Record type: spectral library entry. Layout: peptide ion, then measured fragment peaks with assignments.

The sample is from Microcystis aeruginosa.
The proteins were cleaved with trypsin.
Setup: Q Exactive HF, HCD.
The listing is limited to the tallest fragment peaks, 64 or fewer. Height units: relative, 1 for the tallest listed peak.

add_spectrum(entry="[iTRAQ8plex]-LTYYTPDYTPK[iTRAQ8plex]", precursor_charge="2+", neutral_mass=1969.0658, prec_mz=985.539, ions={101.0877: 0.033, 136.0753: (0.090, "immonium Y"), 139.0865: 0.157, 141.0927: 0.261, 141.1023: 0.118, 143.1001: 0.367, 145.0998: 0.328, 145.1093: 0.290, 147.1086: 0.384, 149.1161: 0.146, 159.1033: 0.130, 160.0877: 0.140, 161.1111: 0.112, 162.0941: 0.064, 163.0975: 0.166, 163.1107: 0.146, 165.1177: 0.082, 166.1010: 0.088, 175.1189: 0.161, 188.1098: 0.064, 201.1831: 1.000, 203.1837: 0.381, 205.1898: 0.216, 213.0864: 0.035, 219.1932: 0.557, 221.1939: 0.192, 223.2000: 0.135, 233.1310: 0.078, 244.1646: 0.052, 251.1416: 0.035, 259.0919: 0.055, 288.2018: 0.083, 304.2242: 0.088, 305.2093: (0.328, "whole tag"), 348.1936: 0.090, 362.2305: 0.071, 376.2453: 0.102, 379.7595: 0.033, 390.2967: (0.133, "a1"), 417.2423: 0.061, 418.2939: (0.611, "b1"), 419.2480: 0.079, 434.2539: 0.066, 451.3148: (0.421, "y1"), 475.3138: 0.096, 477.2563: 0.129, 501.3312: (0.169, "b2-H2O"), 505.3198: 0.034, 519.3411: (0.157, "b2"), 548.3674: (0.549, "y2"), 649.4160: (0.034, "y3"), 654.4055: (0.069, "a3"), 664.3956: (0.059, "b3-H2O"), 682.4052: (0.123, "b3"), 788.3596: 0.033, 812.4748: (0.089, "y4"), 845.4600: (0.106, "b4"), 884.4873: 0.072, 885.4824: 0.099, 928.5013: (0.068, "b5-H2O"), 946.5074: (0.100, "b5"), 1024.5563: (0.094, "y6"), 1665.8682: 0.033, 1666.9293: 0.042})
Probability: 99%

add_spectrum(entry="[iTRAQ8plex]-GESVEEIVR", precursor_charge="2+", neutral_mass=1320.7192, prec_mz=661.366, ions={102.0555: (0.135, "immonium E"), 104.0533: 0.063, 112.0873: (0.090, "immonium R-NH3"), 139.0870: 0.061, 141.0931: 0.111, 141.1026: 0.065, 143.1001: 0.210, 145.1001: 0.198, 145.1096: 0.159, 147.1092: 0.158, 149.1164: 0.072, 158.0923: (0.139, "y1-NH3"), 159.1039: 0.076, 160.0881: 0.085, 161.1104: 0.088, 163.0978: 0.069, 163.1110: 0.086, 175.1191: (1.000, "y1"), 187.0719: 0.059, 201.1833: 0.646, 203.1838: 0.256, 205.1907: 0.106, 219.1934: 0.257, 221.1939: 0.090, 223.2008: 0.050, 257.1605: (0.111, "y2-NH3"), 259.0931: 0.235, 274.1872: (0.060, "y2"), 287.1384: 0.054, 294.1757: 0.070, 305.2101: (0.129, "whole tag"), 362.2315: (0.136, "b1"), 375.1992: 0.300, 376.2488: 0.062, 387.2719: (0.158, "y3"), 390.2989: 0.051, 418.2933: 0.163, 420.2387: 0.066, 451.3177: 0.063, 490.2911: 0.231, 491.2785: (0.116, "b2"), 498.2994: (0.055, "y4-H2O"), 516.3145: (0.148, "y4"), 578.3106: (0.090, "b3"), 605.3893: 0.089, 677.3761: (0.079, "b4"), 718.3784: 0.066, 748.3890: 0.053, 806.4152: (0.144, "b5"), 831.4573: (0.181, "y7"), 905.4308: 0.204, 935.4570: (0.224, "b6"), 948.5280: 0.051, 1000.5037: 0.078, 1017.5208: 0.721, 1048.5424: (0.062, "b7"), 1101.5396: 0.058, 1103.5428: 0.118, 1157.6179: 0.069, 1159.6157: 0.072, 1161.6179: 0.081, 1175.6257: 0.107, 1177.6241: 0.139, 1179.6385: 0.152})
Probability: 99%

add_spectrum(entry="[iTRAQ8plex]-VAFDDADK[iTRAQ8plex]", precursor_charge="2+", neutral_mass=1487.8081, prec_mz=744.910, ions={101.0879: 0.028, 129.1025: 0.035, 130.0866: 0.024, 139.0867: 0.080, 141.0931: 0.198, 141.1025: 0.133, 143.1005: 0.352, 143.1092: 0.076, 145.1000: 0.218, 145.1096: 0.283, 147.1087: 0.313, 149.1165: 0.101, 157.0971: 0.044, 159.1037: 0.059, 160.0876: 0.035, 161.1105: 0.124, 163.0978: 0.064, 163.1110: 0.106, 165.1176: 0.051, 175.1188: 0.032, 186.1035: 0.027, 187.1263: 0.032, 188.1103: 0.105, 188.1501: 0.036, 201.1832: 1.000, 203.1835: 0.341, 205.1900: 0.156, 219.1935: 0.450, 221.1941: 0.158, 223.2002: 0.077, 231.1071: 0.092, 233.1318: 0.025, 263.1019: 0.030, 304.2274: 0.113, 305.2096: (0.325, "whole tag"), 348.1579: 0.038, 376.2388: 0.044, 376.2863: (0.157, "a1"), 378.1285: (0.030, "int FDD"), 388.2820: 0.028, 404.2785: (0.809, "b1"), 418.2934: 0.028, 447.3195: (0.029, "a2"), 451.3154: (0.423, "y1"), 452.3251: 0.070, 475.3164: (0.290, "b2"), 566.3440: (0.071, "y2"), 594.3883: (0.045, "a3"), 622.3839: (0.072, "b3"), 637.3810: (0.131, "y3"), 644.3586: 0.034, 737.4074: (0.099, "b4"), 752.4088: (0.061, "y4"), 781.3248: 0.042, 852.4362: (0.125, "b5"), 867.4413: (0.050, "y5"), 1014.5068: (0.042, "y6"), 1038.5042: (0.101, "b7"), 1055.5270: 0.025, 1056.5239: 0.044, 1085.5308: (0.089, "y7"), 1184.6110: 0.149, 1185.6171: 0.155, 1271.6317: 0.028})
Probability: 99%